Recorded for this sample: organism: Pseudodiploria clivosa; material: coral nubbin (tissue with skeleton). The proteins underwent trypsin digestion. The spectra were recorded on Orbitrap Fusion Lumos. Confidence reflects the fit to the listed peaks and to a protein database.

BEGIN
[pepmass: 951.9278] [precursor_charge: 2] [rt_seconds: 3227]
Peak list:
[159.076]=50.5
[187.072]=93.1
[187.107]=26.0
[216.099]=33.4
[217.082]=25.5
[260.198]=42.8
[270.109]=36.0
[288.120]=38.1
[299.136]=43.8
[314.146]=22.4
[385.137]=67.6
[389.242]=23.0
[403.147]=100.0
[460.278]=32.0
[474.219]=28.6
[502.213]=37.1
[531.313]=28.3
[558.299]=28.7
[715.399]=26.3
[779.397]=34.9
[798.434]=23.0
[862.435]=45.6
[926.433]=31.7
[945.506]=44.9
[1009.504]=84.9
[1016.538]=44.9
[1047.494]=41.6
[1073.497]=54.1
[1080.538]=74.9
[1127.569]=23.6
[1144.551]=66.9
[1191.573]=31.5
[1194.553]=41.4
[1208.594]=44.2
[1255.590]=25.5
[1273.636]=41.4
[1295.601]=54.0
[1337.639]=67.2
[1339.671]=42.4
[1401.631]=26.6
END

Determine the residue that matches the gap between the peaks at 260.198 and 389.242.
That is a gap of 129.044, so it matches glutamate (E) (residue mass 129.043).

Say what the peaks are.
  403.147 b4
  187.072 b2
  1080.538 y10-CH4SO
  385.137 b4-H2O
  1337.639 y12-CH4SO
  1144.551 y10
  159.076 a2
  1208.594 y11-CH4SO
  260.198 y2
  288.120 b3
  502.213 b5
  270.109 b3-H2O
  779.397 y7
  216.099 QS internal
  460.278 y4
  474.219 a5
  531.313 y5
  1401.631 y12
  715.399 y7-CH4SO
  217.082 TN(+0.98) internal
  1255.590 y11-NH3
  389.242 y3

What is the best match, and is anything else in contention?
N(+0.98)ATN(+0.98)VEQSFMTM(+15.99)AAEIK (very likely, 90%)

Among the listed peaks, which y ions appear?
y2, y3, y4, y5, y7, y10 and y12.

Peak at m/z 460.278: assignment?
Peak m/z 460.278 -> y4: the last 4 residues (AEIK), charge 1+.

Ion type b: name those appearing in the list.
b2, b3, b4 and b5.

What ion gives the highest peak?
Peak at m/z 403.147, assigned b4: the first 4 residues (NATN), charge 1+.